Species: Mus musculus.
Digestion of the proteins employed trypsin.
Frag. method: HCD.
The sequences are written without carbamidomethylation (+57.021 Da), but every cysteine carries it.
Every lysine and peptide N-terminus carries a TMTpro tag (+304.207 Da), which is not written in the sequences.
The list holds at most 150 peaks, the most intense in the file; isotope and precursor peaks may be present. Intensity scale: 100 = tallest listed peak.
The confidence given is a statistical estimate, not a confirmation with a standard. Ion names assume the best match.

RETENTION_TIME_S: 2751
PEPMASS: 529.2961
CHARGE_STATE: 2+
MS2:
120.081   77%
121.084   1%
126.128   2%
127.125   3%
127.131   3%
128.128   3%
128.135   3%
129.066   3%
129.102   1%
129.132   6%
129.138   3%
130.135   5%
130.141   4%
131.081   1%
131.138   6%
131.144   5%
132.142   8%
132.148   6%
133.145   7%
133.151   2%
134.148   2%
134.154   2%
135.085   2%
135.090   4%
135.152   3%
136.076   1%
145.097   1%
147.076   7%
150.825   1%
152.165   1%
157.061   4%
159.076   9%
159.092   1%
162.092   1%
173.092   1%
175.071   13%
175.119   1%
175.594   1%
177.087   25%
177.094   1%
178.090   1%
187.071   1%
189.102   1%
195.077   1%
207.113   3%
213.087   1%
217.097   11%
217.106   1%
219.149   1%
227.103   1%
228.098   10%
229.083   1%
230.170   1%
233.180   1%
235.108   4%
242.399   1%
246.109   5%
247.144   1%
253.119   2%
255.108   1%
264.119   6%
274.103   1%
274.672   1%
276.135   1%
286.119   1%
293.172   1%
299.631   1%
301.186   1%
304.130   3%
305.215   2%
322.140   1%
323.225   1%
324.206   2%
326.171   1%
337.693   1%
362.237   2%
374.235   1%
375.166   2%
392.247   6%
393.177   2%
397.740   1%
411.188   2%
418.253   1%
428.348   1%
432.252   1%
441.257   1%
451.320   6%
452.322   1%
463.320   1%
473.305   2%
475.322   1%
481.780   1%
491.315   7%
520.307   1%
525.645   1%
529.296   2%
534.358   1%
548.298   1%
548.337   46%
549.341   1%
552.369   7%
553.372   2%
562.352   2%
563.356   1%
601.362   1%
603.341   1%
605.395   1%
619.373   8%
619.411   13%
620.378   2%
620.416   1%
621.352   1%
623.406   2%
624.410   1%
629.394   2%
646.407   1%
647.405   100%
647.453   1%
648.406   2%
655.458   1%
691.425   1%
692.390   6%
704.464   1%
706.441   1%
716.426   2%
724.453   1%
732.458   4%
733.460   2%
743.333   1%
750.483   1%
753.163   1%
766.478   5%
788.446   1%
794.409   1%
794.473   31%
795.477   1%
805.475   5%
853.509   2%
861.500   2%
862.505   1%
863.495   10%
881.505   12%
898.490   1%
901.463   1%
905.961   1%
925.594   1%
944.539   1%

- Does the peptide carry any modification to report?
  No modification to report.

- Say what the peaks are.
  647.405 = b4; 120.081 = immonium F; 548.337 = b3; 794.473 = b5; 177.087 = y2; 175.071 = int SS; 619.411 = a4; 881.505 = b6; 217.097 = int FS-18; 863.495 = b6-18; 159.076 = y2-18; 132.142 = reporter; 147.076 = int SS-28; 133.145 = reporter; 491.315 = b2; 132.148 = reporter; 129.132 = reporter; 392.247 = b1; 131.138 = reporter; 264.119 = y3; 766.478 = a5; 131.144 = reporter; 246.109 = y3-18; 130.135 = reporter; 235.108 = int FS; 130.141 = reporter; 157.061 = int SS-18; 135.152 = reporter; 304.130 = int FSS-18; 128.128 = reporter; 129.138 = reporter; 127.125 = reporter; 128.135 = reporter; 127.131 = reporter; 207.113 = int FS-28; 134.154 = reporter; 305.215 = tag ion; 393.177 = y4-18; 133.151 = reporter; 648.406 = b4 isotope; 529.296 = prec(2+); 134.148 = reporter; 853.509 = a6; 629.394 = b4-18; 411.188 = y4; 126.128 = reporter; 473.305 = b2-18; 463.320 = a2; 549.341 = b3 isotope; 121.084 = immonium F isotope; 219.149 = int VF-28; 795.477 = b5 isotope; 620.416 = a4 isotope; 322.140 = int FSS; 178.090 = y2 isotope; 247.144 = int VF

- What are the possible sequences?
  #1 SVGVFSSA - 0.99